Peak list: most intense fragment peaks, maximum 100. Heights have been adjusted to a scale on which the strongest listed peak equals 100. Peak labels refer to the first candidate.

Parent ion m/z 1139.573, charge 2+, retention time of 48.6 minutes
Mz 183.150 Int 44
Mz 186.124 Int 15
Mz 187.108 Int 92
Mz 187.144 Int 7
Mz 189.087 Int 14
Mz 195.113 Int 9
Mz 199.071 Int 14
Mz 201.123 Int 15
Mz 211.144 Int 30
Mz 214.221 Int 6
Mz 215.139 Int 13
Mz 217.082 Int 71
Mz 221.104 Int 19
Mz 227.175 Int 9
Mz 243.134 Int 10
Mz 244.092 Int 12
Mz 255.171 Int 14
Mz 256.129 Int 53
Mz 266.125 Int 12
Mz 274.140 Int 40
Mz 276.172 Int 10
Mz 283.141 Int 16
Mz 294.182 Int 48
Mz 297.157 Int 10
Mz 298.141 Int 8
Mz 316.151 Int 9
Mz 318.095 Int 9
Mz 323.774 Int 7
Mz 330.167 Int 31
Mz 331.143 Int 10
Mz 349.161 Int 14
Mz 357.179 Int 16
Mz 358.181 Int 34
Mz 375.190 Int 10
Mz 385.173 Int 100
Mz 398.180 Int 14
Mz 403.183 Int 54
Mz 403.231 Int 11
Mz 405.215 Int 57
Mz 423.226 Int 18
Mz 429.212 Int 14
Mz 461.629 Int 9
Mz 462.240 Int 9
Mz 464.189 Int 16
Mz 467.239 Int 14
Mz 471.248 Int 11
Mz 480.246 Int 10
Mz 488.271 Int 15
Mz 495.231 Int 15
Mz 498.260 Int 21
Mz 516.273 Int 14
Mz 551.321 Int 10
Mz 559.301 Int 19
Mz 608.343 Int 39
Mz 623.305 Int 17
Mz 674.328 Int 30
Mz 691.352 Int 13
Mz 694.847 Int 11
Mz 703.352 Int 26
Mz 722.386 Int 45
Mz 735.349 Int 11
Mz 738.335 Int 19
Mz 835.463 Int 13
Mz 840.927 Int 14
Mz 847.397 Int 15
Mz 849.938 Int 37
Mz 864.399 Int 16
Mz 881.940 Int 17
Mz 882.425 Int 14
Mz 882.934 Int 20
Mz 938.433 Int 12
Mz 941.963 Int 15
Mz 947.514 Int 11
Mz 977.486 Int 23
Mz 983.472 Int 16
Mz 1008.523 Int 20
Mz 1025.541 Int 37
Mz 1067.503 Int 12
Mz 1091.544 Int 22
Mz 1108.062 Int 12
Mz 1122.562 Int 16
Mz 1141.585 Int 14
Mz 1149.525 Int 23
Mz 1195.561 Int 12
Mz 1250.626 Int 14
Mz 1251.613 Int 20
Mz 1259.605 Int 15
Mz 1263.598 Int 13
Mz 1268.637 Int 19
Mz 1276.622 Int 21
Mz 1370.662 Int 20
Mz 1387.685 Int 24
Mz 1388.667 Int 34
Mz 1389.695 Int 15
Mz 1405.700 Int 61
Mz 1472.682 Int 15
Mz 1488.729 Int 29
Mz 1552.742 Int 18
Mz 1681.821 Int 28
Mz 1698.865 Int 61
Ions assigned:
385.173	b4-H2O
187.108	b2
217.082	int SE
1698.865	y14-CH4SO
1405.700	y11
405.215	y3-H2O
403.183	b4
256.129	b3-H2O
294.182	y2
722.386	y6
183.150	int LP-CO
274.140	b3
608.343	y5
849.938	y14-CH4SO++
1025.541	y8
358.181	int PIM[+15.9949]
1388.667	y11-NH3
330.167	int SEL
211.144	int LP
1488.729	y12-CH4SO
703.352	y11++
1387.685	y11-H2O
498.260	b5-H2O
1251.613	y10-NH3
1008.523	y8-NH3
1268.637	y10
1552.742	y12
423.226	y3
881.940	y14++
1122.562	y9-H2O
864.399	b15++
186.124	int GK
488.271	a5
189.087	int SE-CO
516.273	b5
1250.626	y10-H2O
199.071	int SE-H2O
429.212	int NGKE
215.139	int EL-CO
835.463	y7
244.092	int QD
266.125	int HQ
694.847	y11-NH3++
243.134	int EL
551.321	y4
276.172	y2-H2O
375.190	a4
316.151	int VSE
462.240	int GKEF
298.141	int VSE-H2O
Peptide call: SVSELPIM[+15.9949]HQDW[+3.9949]LNGKEFK (90%)
Modified residues: oxidation on M8 and oxidation to kynurenine on W12 | Chemical formula: C101H156N26O32S | Backbone bonds with an ion: 14 of 18 | Stretches of unproven order: S1-V2, P6-I7, Q10-D11, F18-K19

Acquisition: Enzyme: trypsin. Mass spectrometer Q Exactive, fragmentation HCD.